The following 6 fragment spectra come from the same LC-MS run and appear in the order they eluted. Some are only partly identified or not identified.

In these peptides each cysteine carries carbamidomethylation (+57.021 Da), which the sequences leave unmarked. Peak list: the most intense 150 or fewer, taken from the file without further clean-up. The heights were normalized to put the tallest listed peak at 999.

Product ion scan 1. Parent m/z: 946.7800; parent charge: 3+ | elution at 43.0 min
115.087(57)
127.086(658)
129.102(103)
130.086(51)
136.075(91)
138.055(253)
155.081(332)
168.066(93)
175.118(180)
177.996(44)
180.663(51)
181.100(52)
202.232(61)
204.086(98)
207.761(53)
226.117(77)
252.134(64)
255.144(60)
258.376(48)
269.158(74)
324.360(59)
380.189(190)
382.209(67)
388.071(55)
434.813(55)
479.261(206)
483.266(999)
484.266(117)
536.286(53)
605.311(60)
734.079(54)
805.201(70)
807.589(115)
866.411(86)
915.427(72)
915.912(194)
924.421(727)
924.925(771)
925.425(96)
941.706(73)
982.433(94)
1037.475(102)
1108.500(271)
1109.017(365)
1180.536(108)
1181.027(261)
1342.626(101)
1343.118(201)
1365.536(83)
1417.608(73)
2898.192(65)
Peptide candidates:
- GPPGAVGSPGVN[Deamidated]GAPGEAGRDGNPGNDGPPGR, probability 90%
Share of listed intensity explained: 67%
Bonds covered: 11 of 31
Ions assigned: a2+ = 127.086, b2+ = 155.081, y1+ = 175.118, int. PGA = 226.117, b3+ = 252.134, b5+ = 380.189, int. PGAVG = 382.209, b6+ = 479.261, y5+ = 483.266, y5+ isotope = 484.266, b7+ = 536.286, y9+ = 866.411, y20-NH3++ = 915.912, y20++ = 924.421, y20++ isotope = 924.925, y20++ 2nd isotope = 925.425, y11+ = 1037.475, y24++ = 1108.500, y26++ = 1180.536, y30++ = 1342.626, y30++ isotope = 1343.118

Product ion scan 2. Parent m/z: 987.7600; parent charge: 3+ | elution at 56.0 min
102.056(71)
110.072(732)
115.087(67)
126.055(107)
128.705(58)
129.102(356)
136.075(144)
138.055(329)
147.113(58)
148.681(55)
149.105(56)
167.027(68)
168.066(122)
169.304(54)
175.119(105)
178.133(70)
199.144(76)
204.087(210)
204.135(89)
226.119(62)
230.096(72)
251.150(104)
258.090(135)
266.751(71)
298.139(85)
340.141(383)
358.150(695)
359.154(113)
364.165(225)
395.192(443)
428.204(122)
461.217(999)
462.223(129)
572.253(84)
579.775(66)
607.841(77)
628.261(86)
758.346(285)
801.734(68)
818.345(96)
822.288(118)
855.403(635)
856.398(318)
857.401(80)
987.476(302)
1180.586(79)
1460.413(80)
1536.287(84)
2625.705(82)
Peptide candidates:
- GYHLNEEGTRCVDVDECAPPAEPCGK as its M+1 isotope, probability 90%
Share of listed intensity explained: 71%
Bonds covered: 7 of 25
Ions assigned: imm E = 102.056, imm H = 110.072, y1-H2O+ = 129.102, imm Y = 136.075, y1+ = 147.113, y2+ = 204.135, int. PC-CO = 230.096, int. HL = 251.150, int. PC = 258.090, int. PAE = 298.139, b3-H2O+ = 340.141, b3+ = 358.150, b3+ isotope = 359.154, y3+ = 364.165, int. PPAE = 395.192, y8++ = 428.204, y4+ = 461.217, y4+ isotope = 462.223, y5-H2O+ = 572.253, y7+ = 758.346, y8+ = 855.403, y8+ isotope = 856.398, y8+ 2nd isotope = 857.401

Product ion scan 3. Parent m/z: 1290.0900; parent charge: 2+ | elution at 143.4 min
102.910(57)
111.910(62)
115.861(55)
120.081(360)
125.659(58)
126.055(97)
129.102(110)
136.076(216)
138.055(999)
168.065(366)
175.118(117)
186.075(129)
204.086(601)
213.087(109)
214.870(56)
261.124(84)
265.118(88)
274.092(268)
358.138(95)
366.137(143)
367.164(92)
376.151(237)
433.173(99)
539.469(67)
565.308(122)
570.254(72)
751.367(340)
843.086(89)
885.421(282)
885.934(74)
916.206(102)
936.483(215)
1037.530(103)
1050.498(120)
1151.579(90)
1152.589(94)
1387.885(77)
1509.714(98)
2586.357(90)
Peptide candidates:
- EYTGFPDPYDELNTGKGEGVAYR as its M+1 isotope, probability 55%
- EYTGFPDPYDELN[Deamidated]TGKGEGVAYR, probability 35%
Either deamidation, or the instrument picked a heavier isotope.
Ions assigned under the best match: imm F = 120.081, imm Y = 136.076, y1+ = 175.118, a2+ = 265.118, b3-H2O+ = 376.151, b4-H2O+ = 433.173, y5+ = 565.308, y7+ = 751.367, y9+ = 936.483, y10+ = 1037.530, y11+ = 1151.579, y11+ isotope = 1152.589

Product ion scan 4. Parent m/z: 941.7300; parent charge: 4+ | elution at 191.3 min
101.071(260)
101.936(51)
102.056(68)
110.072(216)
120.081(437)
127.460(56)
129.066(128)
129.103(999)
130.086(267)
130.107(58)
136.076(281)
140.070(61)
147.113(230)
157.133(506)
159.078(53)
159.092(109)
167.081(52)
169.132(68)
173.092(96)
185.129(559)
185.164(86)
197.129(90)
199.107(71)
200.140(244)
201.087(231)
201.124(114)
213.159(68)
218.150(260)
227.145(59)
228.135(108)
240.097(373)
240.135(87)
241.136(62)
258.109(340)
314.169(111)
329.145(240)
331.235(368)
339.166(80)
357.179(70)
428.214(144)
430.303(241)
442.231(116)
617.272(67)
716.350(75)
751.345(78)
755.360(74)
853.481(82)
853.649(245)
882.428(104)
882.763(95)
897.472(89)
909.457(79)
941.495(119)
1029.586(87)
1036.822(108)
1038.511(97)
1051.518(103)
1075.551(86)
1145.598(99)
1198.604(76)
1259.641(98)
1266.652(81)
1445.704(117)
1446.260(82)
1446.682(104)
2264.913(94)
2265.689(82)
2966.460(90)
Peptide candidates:
- IAEQVASFQ[Deamidated]EEKSKLDAEVSKWDDSGNDIIVLAK, probability 35%
- IAEQVASFQEEKSKLDAEVSKWDDSGNDIIVLAK as its M+1 isotope, probability 35%
- IAEQVASFQEEKSKLDAEVSKWDDSGN[Deamidated]DIIVLAK, probability 20%
Ions assigned under the best match: imm Q = 101.071, imm E = 102.056, imm F = 120.081, y1-H2O+ = 129.103, y1-NH3+ = 130.086, y1-H2O+ isotope = 130.107, y1+ = 147.113, a2+ = 157.133, imm W = 159.092, b2+ = 185.129, y2-H2O+ = 200.140, y2-NH3+ = 201.124, y2+ = 218.150, b3+ = 314.169, int. AEQ = 329.145, y3+ = 331.235, int. EQV-H2O = 339.166, int. EQV = 357.179, int. AEQV = 428.214, y4+ = 430.303, b4+ = 442.231, b13-NH3++ = 716.350, y10+ = 1029.586, b28+++ = 1036.822, y28+++ = 1051.518, y12+ = 1259.641, y13+ = 1445.704

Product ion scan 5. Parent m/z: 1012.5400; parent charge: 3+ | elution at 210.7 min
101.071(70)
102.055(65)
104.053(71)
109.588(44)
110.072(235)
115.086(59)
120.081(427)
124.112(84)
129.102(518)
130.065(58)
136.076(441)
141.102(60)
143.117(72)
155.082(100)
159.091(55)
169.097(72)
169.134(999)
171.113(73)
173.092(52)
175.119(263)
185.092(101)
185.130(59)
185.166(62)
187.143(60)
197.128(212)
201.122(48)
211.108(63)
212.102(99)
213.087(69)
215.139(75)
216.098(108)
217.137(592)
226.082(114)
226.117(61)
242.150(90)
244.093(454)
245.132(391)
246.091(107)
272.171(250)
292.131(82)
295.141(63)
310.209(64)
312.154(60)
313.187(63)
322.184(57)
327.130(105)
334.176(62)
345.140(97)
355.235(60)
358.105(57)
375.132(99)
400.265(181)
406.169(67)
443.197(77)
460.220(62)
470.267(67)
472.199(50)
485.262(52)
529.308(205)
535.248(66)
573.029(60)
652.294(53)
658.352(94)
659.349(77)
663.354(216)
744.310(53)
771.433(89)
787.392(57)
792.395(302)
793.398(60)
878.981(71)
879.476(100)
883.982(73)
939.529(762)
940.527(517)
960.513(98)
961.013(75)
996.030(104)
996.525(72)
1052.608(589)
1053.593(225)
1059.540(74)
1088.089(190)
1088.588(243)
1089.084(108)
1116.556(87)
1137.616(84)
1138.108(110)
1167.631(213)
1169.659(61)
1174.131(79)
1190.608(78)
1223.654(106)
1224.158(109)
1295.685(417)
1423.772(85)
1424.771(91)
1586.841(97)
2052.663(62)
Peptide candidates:
- LMNETTAVALAYGIYKQDLPALEEKPR as its M+1 isotope, probability 75%
- LMN[Deamidated]ETTAVALAYGIYKQDLPALEEKPR, probability 15%
Either deamidation, or the instrument picked a heavier isotope.
Ions assigned under the best match: imm Q = 101.071, imm E = 102.055, imm M = 104.053, imm Y = 136.076, int. PA-CO = 141.102, int. AV-CO = 143.117, int. TA-H2O = 155.082, int. PA = 169.097, int. AV = 171.113, int. TA = 173.092, y1+ = 175.119, int. AL = 185.130, int. NE-CO = 216.098, a2+ = 217.137, int. NE-H2O = 226.082, int. AVA = 242.150, int. NE = 244.093, b2+ = 245.132, int. MN = 246.091, y2+ = 272.171, int. NET-H2O = 327.130, int. YGI = 334.176, int. NET = 345.140, int. AVAL = 355.235, int. MNE = 375.132, y3+ = 400.265, y8++ = 470.267, y4+ = 529.308, int. YKQD = 535.248, y5+ = 658.352, y6+ = 771.433, y15++ = 878.981, y15++ isotope = 879.476, y8+ = 939.529, y8+ isotope = 940.527, y16++ = 960.513, y16++ isotope = 961.013, y17++ = 996.030, y17++ isotope = 996.525, y9+ = 1052.608, y19++ = 1088.089, y19++ isotope = 1088.588, y19++ 2nd isotope = 1089.084, y20++ = 1137.616, y20++ isotope = 1138.108, y10+ = 1167.631, y22++ = 1223.654, y22++ isotope = 1224.158, y11+ = 1295.685, y12+ = 1423.772, y12+ isotope = 1424.771, y13+ = 1586.841

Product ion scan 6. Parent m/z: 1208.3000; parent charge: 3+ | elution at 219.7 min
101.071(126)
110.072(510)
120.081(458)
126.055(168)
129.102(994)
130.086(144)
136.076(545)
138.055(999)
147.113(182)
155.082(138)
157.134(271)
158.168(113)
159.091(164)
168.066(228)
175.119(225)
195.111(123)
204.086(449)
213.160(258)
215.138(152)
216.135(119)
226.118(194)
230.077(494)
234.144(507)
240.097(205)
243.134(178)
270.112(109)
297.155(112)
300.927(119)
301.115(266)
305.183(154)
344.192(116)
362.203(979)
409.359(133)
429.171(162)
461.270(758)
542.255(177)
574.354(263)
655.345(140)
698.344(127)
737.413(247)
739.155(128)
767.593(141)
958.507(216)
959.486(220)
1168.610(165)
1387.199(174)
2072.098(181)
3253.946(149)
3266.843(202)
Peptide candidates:
- DGGAQLLFRPLLNKYEQETLEN[Deamidated]QNLYLVGASK, probability 20%
- DGGAQLLFRPLLN[Deamidated]KYEQETLENQNLYLVGASK, probability 20%
- DGGAQLLFRPLLNKYEQ[Deamidated]ETLENQNLYLVGASK, probability 15%
- DGGAQLLFRPLLNKYEQETLENQN[Deamidated]LYLVGASK, probability 15%
Same sequence; the site is what is uncertain.
Ions assigned under the best match: imm Q = 101.071, imm F = 120.081, y1-H2O+ = 129.102, y1-NH3+ = 130.086, imm Y = 136.076, y1+ = 147.113, int. LV = 213.160, int. TL = 215.138, y2-H2O+ = 216.135, b3+ = 230.077, y2+ = 234.144, int. LE = 243.134, b4+ = 301.115, y3+ = 305.183, y4-H2O+ = 344.192, y4+ = 362.203, b5+ = 429.171, y5+ = 461.270, b6+ = 542.255, y6+ = 574.354, b7+ = 655.345, y7+ = 737.413, b9+ = 958.507, b24++ = 1387.199

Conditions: The specimen is from Homo sapiens. The sample: material: primary fibroblasts; treatment: interleukin 1-beta; extract: cytoplasmic fraction; method: Q Exactive, data-dependent, label-free. The enzyme used for digestion was trypsin. Peptides were fragmented with HCD.